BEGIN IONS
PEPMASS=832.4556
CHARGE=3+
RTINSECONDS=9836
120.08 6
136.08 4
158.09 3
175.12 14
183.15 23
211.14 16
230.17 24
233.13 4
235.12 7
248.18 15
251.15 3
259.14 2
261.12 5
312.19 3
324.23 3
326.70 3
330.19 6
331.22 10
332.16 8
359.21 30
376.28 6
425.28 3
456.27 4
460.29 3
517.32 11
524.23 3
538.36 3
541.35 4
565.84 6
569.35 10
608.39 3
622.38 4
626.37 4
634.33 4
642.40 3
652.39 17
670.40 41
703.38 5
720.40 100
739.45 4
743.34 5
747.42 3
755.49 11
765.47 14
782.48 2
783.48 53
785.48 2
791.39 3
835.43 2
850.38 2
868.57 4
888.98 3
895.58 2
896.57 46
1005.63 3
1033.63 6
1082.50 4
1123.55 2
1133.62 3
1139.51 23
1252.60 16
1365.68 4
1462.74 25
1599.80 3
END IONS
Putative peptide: [TMT6plex]-EPLTIIHPLLGC[Carbamidomethyl]SDPYALTR (prob. 99%)
Monoisotopic mass: 2494.3457 Da
Mass error: -0.3 ppm
Intensity explained: 88%
Cleavages seen: 15 of 19
Measured neutral mass: 2494.345 Da
Residues whose order the peaks leave open: C12-S13, P15-Y16, A17-T19
Fragment assignments: 720.40 [y6]; 783.48 [b5]; 896.57 [b6]; 670.40 [b4]; 359.21 [b1]; 1462.74 [y13]; 230.17 [whole tag]; 1139.51 [y10]; 183.15 [PL-CO internal]; 652.39 [b4-H2O]; 1252.60 [y11]; 211.14 [PL internal]; 175.12 [y1]; 765.47 [b5-H2O]; 517.32 [b7(2+)]; 755.49 [a5]; 569.35 [b3]; 331.22 [a1]; 332.16 [PYA internal]; 235.12 [HP internal]; 1033.63 [b7]; 565.84 [b8(2+)]; 261.12 [PY internal]; 703.38 [y6-NH3]; 1365.68 [y12]; 1082.50 [y9]; 233.13 [PY-CO internal]; 868.57 [a6]; 136.08 [Y immonium]; 541.35 [a3]; 456.27 [b2]; 622.38 [b9(2+)]; 158.09 [y1-NH3]; 460.29 [y4]; 791.39 [y14-H2O(2+)]; 312.19 [PLT internal]; 1005.63 [a7]; 642.40 [a4]; 251.15 [IH internal]; 538.36 [PLTII internal]; 425.28 [PLTI internal]; 1599.80 [y14]; 324.23 [PLL internal]; 259.14 [y2-NH3]; 835.43 [y7]

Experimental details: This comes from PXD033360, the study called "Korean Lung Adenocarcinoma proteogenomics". Taxon: Homo sapiens. Experimental condition: material: lung tissue; clinical group: never-smoker lung adenocarcinoma without EGFR or ALK alteration; extract: tryptic peptides, high-pH reversed-phase fraction, global proteome; fraction: 16. The protease used was trypsin. Instrument: Q Exactive; fragmentation: HCD.